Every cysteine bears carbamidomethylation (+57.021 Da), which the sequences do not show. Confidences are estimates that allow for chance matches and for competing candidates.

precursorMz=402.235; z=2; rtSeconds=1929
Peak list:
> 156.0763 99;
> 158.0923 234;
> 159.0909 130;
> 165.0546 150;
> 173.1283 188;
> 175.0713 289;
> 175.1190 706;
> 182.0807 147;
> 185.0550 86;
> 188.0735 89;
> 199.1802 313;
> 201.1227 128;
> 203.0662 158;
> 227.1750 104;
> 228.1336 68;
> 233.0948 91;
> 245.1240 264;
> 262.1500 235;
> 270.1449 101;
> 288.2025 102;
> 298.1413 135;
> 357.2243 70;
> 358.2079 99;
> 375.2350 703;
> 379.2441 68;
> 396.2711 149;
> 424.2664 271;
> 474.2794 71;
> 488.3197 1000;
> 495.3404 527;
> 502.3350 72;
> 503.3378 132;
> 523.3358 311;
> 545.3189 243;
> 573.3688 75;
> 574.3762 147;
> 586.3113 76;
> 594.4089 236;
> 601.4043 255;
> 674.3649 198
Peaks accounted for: 175.1190: y1 | 262.1500: y2 | 375.2350: y3 | 488.3197: y4 | 601.4043: y5 | 203.0662: b2 | 158.0923: y1-NH3 | 245.1240: y2-NH3 | 357.2243: y3-H2O | 358.2079: y3-NH3 | 185.0550: b2-H2O | 298.1413: b3-H2O | 175.0713: a2 | 173.1283: int(SL-CO) | 199.1802: int(LL-CO) | 201.1227: int(SL) | 227.1750: int(LL)
Best match: DSLLISR
How sure: about even, 50%
Next best: DSILLSR (about even, 50%)
I/L variants: identical fragment masses.

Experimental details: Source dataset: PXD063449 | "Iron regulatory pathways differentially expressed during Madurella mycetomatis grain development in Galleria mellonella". Organism(s): Madurella mycetomatis. Sample conditions: strain: MM55; material: mycelia; treatment: iron limitation; time: 7 days; medium: iron-deplete yeast nitrogen base with glucose and glutamine, pH 6.5; extract: SDS lysate, FASP tryptic digest. Digestion: trypsin. Setup: Q Exactive, HCD.